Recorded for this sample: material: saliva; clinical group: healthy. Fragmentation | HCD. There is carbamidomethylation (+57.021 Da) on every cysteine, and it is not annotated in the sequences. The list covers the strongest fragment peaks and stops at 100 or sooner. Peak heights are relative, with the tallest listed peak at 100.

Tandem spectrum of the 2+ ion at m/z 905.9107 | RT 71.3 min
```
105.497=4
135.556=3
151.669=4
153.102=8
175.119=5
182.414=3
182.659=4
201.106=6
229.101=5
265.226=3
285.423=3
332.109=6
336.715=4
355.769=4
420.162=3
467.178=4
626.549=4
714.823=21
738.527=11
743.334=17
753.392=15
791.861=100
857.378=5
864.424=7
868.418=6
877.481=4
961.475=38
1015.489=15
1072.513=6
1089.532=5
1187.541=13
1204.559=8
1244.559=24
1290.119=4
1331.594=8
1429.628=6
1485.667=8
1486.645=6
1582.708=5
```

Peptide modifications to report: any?
Negative.

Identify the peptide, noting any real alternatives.
PMPGPSGGDFDTYSNIR (prob. 99%)

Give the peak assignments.
y15++ = 791.86; y11 = 1244.56; y13++ = 714.82; y14++ = 743.33; y6 = 753.39; y8 = 1015.49; y10 = 1187.54; y14 = 1485.67; y12 = 1331.59; y7 = 868.42; a2 = 201.11; y15 = 1582.71; y16++ = 857.38; y1 = 175.12; b2 = 229.10; internal-DTYS = 467.18

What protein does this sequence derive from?
Mucin-5B (MUC5B, Q9HC84), residues 2329 to 2345.

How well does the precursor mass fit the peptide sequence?
Taking 905.9069 as the calculated m/z, the error equals +4.2 ppm.